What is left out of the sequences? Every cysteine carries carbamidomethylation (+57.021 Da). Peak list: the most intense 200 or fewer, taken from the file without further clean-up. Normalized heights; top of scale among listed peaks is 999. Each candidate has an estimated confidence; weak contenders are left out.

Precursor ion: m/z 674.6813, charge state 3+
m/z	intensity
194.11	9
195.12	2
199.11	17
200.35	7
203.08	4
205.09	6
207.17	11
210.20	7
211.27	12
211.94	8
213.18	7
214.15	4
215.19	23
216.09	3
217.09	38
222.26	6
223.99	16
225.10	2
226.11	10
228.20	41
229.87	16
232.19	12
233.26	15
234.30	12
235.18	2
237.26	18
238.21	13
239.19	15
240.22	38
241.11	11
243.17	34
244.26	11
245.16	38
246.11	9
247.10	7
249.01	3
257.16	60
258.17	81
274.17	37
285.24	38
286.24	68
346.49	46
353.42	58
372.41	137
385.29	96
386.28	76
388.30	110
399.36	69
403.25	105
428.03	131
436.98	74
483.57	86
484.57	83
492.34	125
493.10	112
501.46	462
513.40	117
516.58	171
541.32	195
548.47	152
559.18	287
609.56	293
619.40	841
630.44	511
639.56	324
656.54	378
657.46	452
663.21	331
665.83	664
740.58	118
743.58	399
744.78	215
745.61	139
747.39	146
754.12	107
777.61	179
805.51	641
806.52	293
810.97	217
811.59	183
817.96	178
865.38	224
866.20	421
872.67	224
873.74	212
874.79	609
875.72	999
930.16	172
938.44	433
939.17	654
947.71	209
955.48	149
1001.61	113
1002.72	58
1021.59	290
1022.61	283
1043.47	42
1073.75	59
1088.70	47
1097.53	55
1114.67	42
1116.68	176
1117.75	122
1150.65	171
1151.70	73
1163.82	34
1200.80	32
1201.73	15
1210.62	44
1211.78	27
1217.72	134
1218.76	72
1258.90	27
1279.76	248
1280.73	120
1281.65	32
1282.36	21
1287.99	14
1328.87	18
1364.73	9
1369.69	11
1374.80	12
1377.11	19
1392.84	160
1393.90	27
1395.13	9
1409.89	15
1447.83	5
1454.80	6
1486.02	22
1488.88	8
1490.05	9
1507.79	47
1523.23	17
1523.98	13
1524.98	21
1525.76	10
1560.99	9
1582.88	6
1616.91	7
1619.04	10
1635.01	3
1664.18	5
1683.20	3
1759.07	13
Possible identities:
1. RVEYAWTDEELNKLQK | secure
Theoretical neutral mass: 2021.0218 Da
Precursor mass error: +0.1 ppm
Backbone bonds with an ion: 13 of 15
Peaks accounted for:
y3	388.30
y4	516.58
y5	630.44
y6	743.58
y6++	372.41
y7	872.67
y7++	436.98
y8	1001.61
y8++	501.46
y9	1116.68
y9++	559.18
y10	1217.72
y10++	609.56
b3	385.29
b4	548.47
b5	619.40
b6	805.51
b6++	403.25
b8	1021.59
b9	1150.65
b10	1279.76
b11	1392.84
b12++	754.12
b13++	817.96
b14++	874.79
b15++	938.44
y2-H2O	257.16
y2-NH3	258.17
y10-NH3	1200.80
a2	228.20
y8-H2O++ or y12+++	492.34
y6 isotope	744.78
b6 isotope	806.52
y8 isotope	1002.72
y9 isotope	1117.75
b9 isotope	1151.70
y10-NH3 isotope	1201.73
y10 isotope	1218.76
b10 isotope	1280.73
b11 isotope	1393.90

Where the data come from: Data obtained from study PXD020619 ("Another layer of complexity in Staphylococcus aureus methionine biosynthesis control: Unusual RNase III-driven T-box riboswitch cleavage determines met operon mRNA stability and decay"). Source organism: Staphylococcus aureus subsp. aureus str. Newman. Sample details: strain: Newman; material: cells; medium: chemically defined medium without methionine; treatment: methionine addition after methionine deprivation; dose: 10 mM methionine. Proteins were cut into peptides with trypsin. Low-resolution MS/MS; allow 0.5 m/z on fragment masses.